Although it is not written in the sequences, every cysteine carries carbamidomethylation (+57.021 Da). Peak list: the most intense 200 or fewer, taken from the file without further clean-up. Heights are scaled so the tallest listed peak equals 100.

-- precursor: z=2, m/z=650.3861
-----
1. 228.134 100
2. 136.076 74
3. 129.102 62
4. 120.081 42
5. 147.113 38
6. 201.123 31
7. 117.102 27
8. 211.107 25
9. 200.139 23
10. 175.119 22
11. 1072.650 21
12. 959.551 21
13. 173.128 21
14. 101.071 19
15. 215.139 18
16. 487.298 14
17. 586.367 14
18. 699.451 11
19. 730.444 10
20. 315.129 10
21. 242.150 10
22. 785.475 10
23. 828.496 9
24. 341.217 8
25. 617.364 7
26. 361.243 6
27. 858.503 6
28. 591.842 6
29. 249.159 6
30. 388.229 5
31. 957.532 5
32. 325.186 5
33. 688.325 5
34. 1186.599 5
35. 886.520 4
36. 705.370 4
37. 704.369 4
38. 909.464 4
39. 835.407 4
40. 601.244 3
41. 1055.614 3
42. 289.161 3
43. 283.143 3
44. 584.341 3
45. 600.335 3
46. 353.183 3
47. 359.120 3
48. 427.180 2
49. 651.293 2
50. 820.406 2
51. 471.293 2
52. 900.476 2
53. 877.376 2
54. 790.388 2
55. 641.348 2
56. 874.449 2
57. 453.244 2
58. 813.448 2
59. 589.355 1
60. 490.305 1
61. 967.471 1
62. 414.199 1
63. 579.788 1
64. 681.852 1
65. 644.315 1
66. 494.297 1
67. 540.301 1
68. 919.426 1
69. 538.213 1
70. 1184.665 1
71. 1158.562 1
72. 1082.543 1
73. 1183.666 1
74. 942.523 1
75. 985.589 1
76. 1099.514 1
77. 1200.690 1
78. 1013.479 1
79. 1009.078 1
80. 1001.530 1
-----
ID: VQITQLQQTIK 99%
Theoretical neutral mass: 1298.7558 Da
Bonds covered: 8 of 10
Organism: Bos taurus
Explained peaks:
Q immonium: 101.071
y1-H2O+: 129.102
y1+: 147.113
a2+: 200.139
b2-NH3+: 211.107
b2+: 228.134
b3+: 341.217
y3+: 361.243
y4-H2O+: 471.293
y10-H2O++: 591.842
y5-NH3+: 600.335
y5+: 617.364
y6+: 730.444
y7+: 858.503
y8-NH3+: 942.523
y8+: 959.551
y9-NH3+: 1055.614
y10-NH3+: 1183.666
y10-NH3+ M+1: 1184.665
y10+: 1200.690

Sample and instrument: Source organism: Bos taurus. The sample: material: rumen fluid; extract: SDS lysate, in-gel tryptic digest. Proteolysis was carried out with trypsin. Recorded on Q Exactive HF.